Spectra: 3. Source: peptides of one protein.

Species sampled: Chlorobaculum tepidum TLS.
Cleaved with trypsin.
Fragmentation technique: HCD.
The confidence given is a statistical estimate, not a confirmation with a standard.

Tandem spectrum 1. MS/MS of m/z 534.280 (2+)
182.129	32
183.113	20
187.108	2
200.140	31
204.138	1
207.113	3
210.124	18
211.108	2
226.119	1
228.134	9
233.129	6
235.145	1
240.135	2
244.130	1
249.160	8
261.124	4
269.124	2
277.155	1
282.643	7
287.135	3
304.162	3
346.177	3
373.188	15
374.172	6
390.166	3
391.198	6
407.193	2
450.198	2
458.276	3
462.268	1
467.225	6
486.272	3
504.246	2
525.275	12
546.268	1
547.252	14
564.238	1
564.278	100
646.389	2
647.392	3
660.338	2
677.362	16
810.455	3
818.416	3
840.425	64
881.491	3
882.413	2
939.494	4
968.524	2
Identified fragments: 304.162 is y2, 467.225 is y3, 564.278 is y4, 282.643 is y4 2+, 677.362 is y5, 840.425 is y6, 939.494 is y7, 228.134 is b2, 391.198 is b3, 287.135 is y2-NH3, 450.198 is y3-NH3, 546.268 is y4-H2O, 547.252 is y4-NH3, 660.338 is y5-NH3, 210.124 is b2-H2O, 211.108 is b2-NH3, 373.188 is b3-H2O, 374.172 is b3-NH3, 486.272 is b4-H2O, 200.140 is a2, 525.275 is precursor-H2O 2+, 233.129 is internal-PY-CO, 249.160 is internal-YI-CO, 261.124 is internal-PY, 277.155 is internal-YI, 390.166 is internal-PYE
Possible identities:
1. QVYIPYER: secure

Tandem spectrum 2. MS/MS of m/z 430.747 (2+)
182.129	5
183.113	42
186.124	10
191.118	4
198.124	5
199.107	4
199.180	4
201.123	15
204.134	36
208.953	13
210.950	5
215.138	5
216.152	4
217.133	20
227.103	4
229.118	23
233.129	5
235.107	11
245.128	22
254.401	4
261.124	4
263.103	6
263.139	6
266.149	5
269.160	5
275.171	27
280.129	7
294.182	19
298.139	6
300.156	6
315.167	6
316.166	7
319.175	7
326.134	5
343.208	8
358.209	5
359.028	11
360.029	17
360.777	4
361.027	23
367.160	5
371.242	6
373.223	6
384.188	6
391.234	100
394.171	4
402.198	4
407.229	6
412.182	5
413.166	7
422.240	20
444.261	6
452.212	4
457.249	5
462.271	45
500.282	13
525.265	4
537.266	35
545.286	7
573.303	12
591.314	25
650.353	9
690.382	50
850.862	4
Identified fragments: 294.182 is y2, 391.234 is y3, 462.271 is y4, 591.314 is y5, 690.382 is y6, 373.223 is y3-H2O, 444.261 is y4-H2O, 573.303 is y5-H2O, 280.129 is internal-EAP-H2O, 298.139 is internal-EAP, 300.156 is internal-VEA, 316.166 is internal-APF
Possible identities:
1. AVVEAPFK: secure

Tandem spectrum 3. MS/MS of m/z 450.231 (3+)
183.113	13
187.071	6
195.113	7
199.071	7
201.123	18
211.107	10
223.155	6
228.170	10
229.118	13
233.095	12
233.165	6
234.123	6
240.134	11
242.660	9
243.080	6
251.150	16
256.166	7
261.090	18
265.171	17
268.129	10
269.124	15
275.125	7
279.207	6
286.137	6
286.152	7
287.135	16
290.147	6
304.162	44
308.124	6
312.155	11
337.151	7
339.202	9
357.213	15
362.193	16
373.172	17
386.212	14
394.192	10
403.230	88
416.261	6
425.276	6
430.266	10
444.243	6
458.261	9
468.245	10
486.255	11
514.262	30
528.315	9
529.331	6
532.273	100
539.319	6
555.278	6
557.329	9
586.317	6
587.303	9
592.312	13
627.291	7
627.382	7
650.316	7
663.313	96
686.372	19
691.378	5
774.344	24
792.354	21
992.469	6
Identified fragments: 304.162 is y2, 403.230 is y3, 532.273 is y4, 663.313 is y5, 792.354 is y6, 992.469 is y8, 228.170 is b2, 357.213 is b3, 444.243 is b4, 557.329 is b5, 686.372 is b6, 286.152 is y2-H2O, 287.135 is y2-NH3, 514.262 is y4-H2O, 774.344 is y6-H2O, 339.202 is b3-H2O, 539.319 is b5-H2O, 529.331 is a5, 183.113 is internal-SI-H2O, 201.123 is internal-SI, 211.107 is internal-EV-H2O, 229.118 is internal-EV, 233.095 is internal-EM-CO, 243.080 is internal-EM-H2O, 261.090 is internal-EM, 458.261 is internal-KESI
Possible identities:
1. VKESIEMEVER: secure

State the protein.
Transcription termination/antitermination protein NusG (nusG, Q8KG20).

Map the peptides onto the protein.
VKESIEMEVER (31-41), QVYIPYER (50-57), AVVEAPFK (130-137).

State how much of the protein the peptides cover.
Sequence coverage is 14% (27 of 191 residues).